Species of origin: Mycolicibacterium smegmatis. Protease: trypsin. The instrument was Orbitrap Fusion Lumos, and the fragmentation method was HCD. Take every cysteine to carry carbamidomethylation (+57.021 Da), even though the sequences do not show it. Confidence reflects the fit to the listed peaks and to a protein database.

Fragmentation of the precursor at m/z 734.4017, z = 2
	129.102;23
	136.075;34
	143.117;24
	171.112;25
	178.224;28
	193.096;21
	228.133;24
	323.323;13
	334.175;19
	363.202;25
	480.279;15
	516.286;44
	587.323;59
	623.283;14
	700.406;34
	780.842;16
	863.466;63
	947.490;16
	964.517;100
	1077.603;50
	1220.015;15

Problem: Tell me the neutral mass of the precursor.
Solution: By the relation M = (m/z − 1.00728) × 2, M is 1466.789 Da.

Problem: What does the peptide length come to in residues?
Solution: It has 14 residues.

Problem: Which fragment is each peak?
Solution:
- y9, 964.517
- y8, 863.466
- y6, 587.323
- y10, 1077.603
- y5, 516.286
- Y immonium, 136.075
- y7, 700.406
- b2, 171.112
- b3, 228.133
- a2, 143.117
- int. GYL, 334.175
- y9-NH3, 947.490

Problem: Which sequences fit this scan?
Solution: AVGYLTYLAGNAVR [near certain, 99%]

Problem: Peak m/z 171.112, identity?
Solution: Peak at m/z 171.112, assigned b2: the first 2 residues (AV), charge 1+.